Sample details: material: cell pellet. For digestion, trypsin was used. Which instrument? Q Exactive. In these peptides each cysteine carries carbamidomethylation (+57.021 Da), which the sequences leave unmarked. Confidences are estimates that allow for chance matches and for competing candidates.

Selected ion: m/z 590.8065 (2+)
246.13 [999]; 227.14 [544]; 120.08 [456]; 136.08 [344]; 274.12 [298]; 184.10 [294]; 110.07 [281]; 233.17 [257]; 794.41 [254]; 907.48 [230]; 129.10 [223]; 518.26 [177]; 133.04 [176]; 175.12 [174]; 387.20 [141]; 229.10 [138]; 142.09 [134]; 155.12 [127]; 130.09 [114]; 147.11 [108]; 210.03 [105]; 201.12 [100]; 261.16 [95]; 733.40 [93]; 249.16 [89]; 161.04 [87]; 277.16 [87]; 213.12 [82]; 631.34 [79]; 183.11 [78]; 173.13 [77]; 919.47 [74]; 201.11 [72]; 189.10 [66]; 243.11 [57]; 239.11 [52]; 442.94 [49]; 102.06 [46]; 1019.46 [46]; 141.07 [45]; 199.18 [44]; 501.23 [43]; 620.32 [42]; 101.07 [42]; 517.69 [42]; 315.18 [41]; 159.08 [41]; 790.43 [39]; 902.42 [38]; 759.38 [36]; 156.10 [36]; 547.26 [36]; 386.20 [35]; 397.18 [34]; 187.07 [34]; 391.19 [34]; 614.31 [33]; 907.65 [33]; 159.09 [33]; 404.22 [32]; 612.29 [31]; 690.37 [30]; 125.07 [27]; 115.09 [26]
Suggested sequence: CLIYLNQEK - high, 99%
Mods: only the fixed ones
Molecular formula: C52H85N13O16S
Intensity explained: 42%
Cleavages seen: 6 of 8
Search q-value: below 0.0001
From protein: Cytidylyltransferase (FUT82_00120, A0A0B7GWJ9)
Position in protein: 271-279
Order not fixed by the main ion series: C1-L2, Q7-E8
Assigned peaks:
101.07,immonium Q
102.06,immonium E
129.10,y1-H2O
130.09,y1-NH3
133.04,a1
136.08,immonium Y
147.11,y1
246.13,a2
274.12,b2
386.20,y3-H2O
404.22,y3
501.23,y4-NH3
518.26,y4
614.31,y5-NH3
631.34,y5
759.38,b6-H2O
794.41,y6
907.48,y7